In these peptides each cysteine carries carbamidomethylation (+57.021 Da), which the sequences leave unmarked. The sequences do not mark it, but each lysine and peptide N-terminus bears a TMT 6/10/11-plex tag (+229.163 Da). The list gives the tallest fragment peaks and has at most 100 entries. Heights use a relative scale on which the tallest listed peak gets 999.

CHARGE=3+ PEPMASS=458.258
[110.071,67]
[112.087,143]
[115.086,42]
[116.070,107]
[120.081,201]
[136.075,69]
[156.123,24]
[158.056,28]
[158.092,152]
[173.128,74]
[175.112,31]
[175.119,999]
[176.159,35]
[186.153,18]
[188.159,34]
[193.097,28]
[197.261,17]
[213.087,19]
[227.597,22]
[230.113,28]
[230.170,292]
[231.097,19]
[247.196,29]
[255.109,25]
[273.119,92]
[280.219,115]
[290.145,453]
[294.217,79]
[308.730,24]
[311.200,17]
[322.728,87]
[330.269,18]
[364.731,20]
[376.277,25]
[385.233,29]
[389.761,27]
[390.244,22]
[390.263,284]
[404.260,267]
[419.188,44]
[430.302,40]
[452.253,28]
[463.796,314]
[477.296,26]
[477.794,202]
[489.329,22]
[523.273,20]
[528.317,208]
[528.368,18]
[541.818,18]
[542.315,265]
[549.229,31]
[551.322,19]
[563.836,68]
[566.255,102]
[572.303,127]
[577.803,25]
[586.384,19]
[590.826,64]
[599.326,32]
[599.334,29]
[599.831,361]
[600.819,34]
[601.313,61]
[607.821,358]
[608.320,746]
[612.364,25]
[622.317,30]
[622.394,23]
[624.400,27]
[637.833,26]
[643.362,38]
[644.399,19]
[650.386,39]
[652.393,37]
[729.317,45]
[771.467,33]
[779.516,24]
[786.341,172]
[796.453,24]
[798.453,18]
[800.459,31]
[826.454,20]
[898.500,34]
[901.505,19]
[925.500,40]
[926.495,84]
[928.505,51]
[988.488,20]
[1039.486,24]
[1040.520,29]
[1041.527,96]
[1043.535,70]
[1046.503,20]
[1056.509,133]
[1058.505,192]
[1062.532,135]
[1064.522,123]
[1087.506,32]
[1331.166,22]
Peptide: KGYFEDR (prob. 99%)
Modified residues: only the fixed ones | Elemental formula: C57[13C]8H99N13[15N]2O17 | Calculated mass: 1371.7552 Da | Cleavages seen: 6 of 6 | Measured neutral mass: 1371.752 Da | Order taken from the database: none
Annotated peaks:
112.09	Imm-R-NH3
120.08	Imm-F
136.08	Imm-Y
158.09	y1-NH3
175.12	y1
230.17	intact tag
273.12	y2-NH3
290.15	y2
294.22	b1++
322.73	b2++
404.26	b3++
419.19	y3
452.25	p-H2O+++
477.79	b4++
542.32	b5++
549.23	y4-NH3
566.26	y4
590.83	b6-H2O++
599.83	b6++
729.32	y5
779.52	a3
786.34	y6

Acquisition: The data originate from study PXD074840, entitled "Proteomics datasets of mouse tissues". The sample material stems from Mus musculus. The protease used was trypsin. Precursors were fragmented using HCD; instrument: Orbitrap Exploris 240.